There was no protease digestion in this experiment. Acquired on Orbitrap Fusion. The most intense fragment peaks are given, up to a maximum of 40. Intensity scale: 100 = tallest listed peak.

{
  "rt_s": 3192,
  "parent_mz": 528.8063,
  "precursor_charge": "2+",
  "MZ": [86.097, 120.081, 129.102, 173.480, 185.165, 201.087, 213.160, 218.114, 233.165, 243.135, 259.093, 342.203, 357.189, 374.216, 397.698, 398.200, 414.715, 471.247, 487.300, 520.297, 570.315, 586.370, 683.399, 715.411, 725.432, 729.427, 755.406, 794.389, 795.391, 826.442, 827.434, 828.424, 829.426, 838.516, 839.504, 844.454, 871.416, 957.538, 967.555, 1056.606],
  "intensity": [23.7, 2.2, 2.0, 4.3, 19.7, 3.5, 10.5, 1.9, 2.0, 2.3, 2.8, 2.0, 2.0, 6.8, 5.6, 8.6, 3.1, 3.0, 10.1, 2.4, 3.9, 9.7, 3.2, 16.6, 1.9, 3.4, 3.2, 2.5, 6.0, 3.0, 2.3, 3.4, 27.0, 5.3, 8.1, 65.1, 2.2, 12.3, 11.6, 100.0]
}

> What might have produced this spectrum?
VLEEVIRQA (99%)

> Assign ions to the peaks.
86.097 = imm. L/I, 185.165 = a2, 201.087 = y2-NH3, 213.160 = b2, 218.114 = y2, 243.135 = internal LE, 259.093 = internal EE, 342.203 = b3, 357.189 = y3-NH3, 374.216 = y3, 471.247 = b4, 487.300 = y4, 520.297 = p-NH3(2+), 570.315 = b5, 586.370 = y5, 683.399 = b6, 715.411 = y6, 826.442 = y7-H2O, 827.434 = y7-NH3, 839.504 = b7, 844.454 = y7, 957.538 = y8, 967.555 = b8, 1056.606 = p

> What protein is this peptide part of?
Cytosolic 5'-nucleotidase 3A (NT5C3A, Q9H0P0), residues 209 to 217.